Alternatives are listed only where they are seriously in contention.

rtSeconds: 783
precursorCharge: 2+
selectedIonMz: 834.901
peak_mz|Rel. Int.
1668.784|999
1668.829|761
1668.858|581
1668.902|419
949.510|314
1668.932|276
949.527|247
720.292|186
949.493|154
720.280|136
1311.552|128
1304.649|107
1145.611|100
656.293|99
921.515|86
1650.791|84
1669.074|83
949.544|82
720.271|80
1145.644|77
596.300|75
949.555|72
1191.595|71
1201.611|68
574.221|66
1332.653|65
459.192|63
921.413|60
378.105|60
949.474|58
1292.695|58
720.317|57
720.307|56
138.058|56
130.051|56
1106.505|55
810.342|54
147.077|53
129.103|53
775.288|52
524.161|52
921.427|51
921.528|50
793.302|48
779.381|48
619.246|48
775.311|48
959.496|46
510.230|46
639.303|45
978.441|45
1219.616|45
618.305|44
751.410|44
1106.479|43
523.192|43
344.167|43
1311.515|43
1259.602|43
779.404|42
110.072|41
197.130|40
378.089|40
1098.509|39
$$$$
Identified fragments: 619.246: b5 | 793.302: b7 +SS | 921.413: b8 +K | 978.441: b9 +G | 1106.479: b10 +Q | 1332.653: b12 +II | 1304.649: y12-NH3 | 775.311: b7-H2O | 1668.784: parent
Sequence: ESMDRSSKGQIIGNF
Probability correct: 0.90
Modified residues: none
Formula: C69H113N21O25S
Calculated monoisotopic mass: 1667.7937 Da
Cleavages seen: 6 of 14
Taxon: Homo sapiens
Stretches of unproven order: E1-R5, G13-F15
Likely interfering peptide: VTIQEAHGLPVM[Oxidation]DDQ (2+, m/z 834.90): 147.077: y1 | 524.161: y4 | 720.280: y6 | 779.404: b7 | 949.510: b9

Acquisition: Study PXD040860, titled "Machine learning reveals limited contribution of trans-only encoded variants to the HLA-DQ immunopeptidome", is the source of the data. Species sampled: Homo sapiens. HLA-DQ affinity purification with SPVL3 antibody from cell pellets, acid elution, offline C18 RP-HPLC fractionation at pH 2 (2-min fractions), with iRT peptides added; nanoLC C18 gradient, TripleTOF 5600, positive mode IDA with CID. The sample: run type: fraction series; strain: IHW09090; material: HLA-homozygous B lymphoblastoid cells; medium: RPMI with 15% fetal bovine serum and sodium pyruvate; extract: HLA-DQ-bound peptides (SPVL3 antibody affinity eluate); fraction: RP-HPLC fraction 20. No protease was used to prepare these peptides. Measured on TripleTOF 5600.